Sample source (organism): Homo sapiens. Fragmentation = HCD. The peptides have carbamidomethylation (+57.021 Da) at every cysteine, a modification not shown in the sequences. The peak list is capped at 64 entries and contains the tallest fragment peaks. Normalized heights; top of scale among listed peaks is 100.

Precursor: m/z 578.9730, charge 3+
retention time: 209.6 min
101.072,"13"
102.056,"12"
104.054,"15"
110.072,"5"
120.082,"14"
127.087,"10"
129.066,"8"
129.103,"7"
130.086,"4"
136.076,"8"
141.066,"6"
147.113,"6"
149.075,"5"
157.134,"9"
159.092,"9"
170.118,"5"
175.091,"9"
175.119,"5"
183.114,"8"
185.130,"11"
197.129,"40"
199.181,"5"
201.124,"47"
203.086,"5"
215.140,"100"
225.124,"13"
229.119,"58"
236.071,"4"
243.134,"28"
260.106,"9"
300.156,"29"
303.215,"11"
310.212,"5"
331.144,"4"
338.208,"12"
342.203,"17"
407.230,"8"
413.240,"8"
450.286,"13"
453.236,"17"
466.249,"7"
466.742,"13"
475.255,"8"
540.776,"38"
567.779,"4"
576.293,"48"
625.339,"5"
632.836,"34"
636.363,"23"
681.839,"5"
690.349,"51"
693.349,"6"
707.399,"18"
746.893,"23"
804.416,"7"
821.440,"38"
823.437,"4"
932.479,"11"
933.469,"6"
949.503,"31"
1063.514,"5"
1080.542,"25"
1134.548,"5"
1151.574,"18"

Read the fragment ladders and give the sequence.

Given a precursor m/z of 578.9730 and a charge of 3+, the neutral mass equals 1733.897 Da.

In the y series, reading runs from the C-terminus and begins at water plus a proton (19.018):
y1 147.113: +128.095 = K
y2 303.215: +156.102 = R
y3 450.286: +147.071 = F
y4 636.363: +186.077 = W
y5 707.399: +71.036 = A
y6 821.440: +114.041 = N
y7 949.503: +128.063 = Q
y8 1080.542: +131.039 = M
y9 1151.574: +71.032 = A
Gap between the last y ion and the whole peptide (MH+): 583.33 = a gap (residues unknown)

Combined: <583.33>AMQNAWFRK. These steps give only the mass of each gap.

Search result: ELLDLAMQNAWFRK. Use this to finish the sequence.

Gap 583.33 -> ELLDL (583.322)
Peptide mass: 1733.892 Da (calculated).

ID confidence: almost certain, 99%
Peak assignments: immonium Q at 101.072, a1+ at 102.056, immonium M at 104.054, immonium F at 120.082, y1-H2O+ at 129.103, y1-NH3+ at 130.086, y1+ at 147.113, LA-CO internal at 157.134, immonium W at 159.092, AM-CO internal at 175.091, LA internal at 185.130, LD-CO internal at 201.124, AM internal at 203.086, a2+ at 215.140, b2-H2O+ at 225.124, LD internal at 229.119, b2+ at 243.134, MQ internal at 260.106, DLA internal at 300.156, y2+ at 303.215, AMQ internal at 331.144, b3-H2O+ at 338.208, LLD internal at 342.203, LDLA internal at 413.240, y3+ at 450.286, b4-H2O+ at 453.236, y7-NH3++ at 466.742, y7++ at 475.255, y8++ at 540.776, y9-NH3++ at 567.779, y9++ at 576.293, y10++ at 632.836, y4+ at 636.363, y11-NH3++ at 681.839, y11++ at 690.349, y5+ at 707.399, y12++ at 746.893, y6-NH3+ at 804.416, y6+ at 821.440, y7-NH3+ at 932.479, y7+ at 949.503, y8-NH3+ at 1063.514, y8+ at 1080.542, y9-NH3+ at 1134.548, y9+ at 1151.574